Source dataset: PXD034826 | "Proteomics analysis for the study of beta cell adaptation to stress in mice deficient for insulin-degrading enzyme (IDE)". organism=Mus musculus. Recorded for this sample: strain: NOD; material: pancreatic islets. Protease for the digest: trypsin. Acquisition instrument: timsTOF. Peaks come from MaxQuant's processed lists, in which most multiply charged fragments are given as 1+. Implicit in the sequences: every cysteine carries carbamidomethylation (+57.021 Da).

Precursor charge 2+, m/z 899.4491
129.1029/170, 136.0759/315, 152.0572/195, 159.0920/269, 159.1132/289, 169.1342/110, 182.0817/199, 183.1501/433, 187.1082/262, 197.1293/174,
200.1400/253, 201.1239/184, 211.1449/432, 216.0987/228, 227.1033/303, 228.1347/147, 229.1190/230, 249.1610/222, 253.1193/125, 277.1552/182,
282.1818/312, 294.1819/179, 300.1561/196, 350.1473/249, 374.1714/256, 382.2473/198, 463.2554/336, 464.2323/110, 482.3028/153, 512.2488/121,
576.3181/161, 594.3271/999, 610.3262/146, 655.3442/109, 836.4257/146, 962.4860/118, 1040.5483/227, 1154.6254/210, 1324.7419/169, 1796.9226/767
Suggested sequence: YILSDSSPVPEFPLAY
Match probability: 90%
Calculated mass: 1796.8873 Da
Mass error: -2.0 ppm
Intensity explained: 18%
Bond coverage: 6 of 15
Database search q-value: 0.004
Protein: Carnitine O-palmitoyltransferase 2, mitochondrial (Cpt2, P52825)
Position in protein: 275-290
Protein's organism: Mus musculus
Peptide ends: one end was not made by the enzyme
Residues the ladder does not order: Y1-I2, L3-V9, P10-E11, P13-L14
Annotation: 463.2554 is y4, 136.0759 is Imm-Y, 249.1610 is a2, 182.0817 is y1, 277.1552 is b2, 610.3262 is y5, 836.4257 is y7, 253.1193 is y2, 962.4860 is b9